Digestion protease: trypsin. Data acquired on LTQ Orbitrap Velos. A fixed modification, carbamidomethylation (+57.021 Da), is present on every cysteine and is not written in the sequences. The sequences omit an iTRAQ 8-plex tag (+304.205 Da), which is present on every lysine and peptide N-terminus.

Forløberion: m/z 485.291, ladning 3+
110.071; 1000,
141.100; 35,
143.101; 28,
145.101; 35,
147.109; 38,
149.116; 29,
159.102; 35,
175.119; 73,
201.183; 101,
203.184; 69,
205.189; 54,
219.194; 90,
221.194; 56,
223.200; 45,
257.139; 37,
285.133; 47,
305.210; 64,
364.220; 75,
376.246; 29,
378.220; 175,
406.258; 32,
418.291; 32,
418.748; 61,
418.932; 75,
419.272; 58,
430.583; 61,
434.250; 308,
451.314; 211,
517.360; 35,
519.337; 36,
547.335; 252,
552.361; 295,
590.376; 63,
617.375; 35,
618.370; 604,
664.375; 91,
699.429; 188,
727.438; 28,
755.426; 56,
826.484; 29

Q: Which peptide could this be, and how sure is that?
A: {"EIAHFTK": "very high, 99%"}

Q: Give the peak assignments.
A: 110.071 is immonium H, 618.370 is b(3), 434.250 is b(1), 552.361 is y(2), 547.335 is b(2), 451.314 is y(1), 699.429 is y(3), 378.220 is b(4)²⁺, 305.210 is whole tag, 590.376 is a(3), 418.748 is y(4)²⁺, 755.426 is b(4), 285.133 is internal HF, 257.139 is internal HF-CO, 519.337 is a(2), 406.258 is a(1), 727.438 is a(4)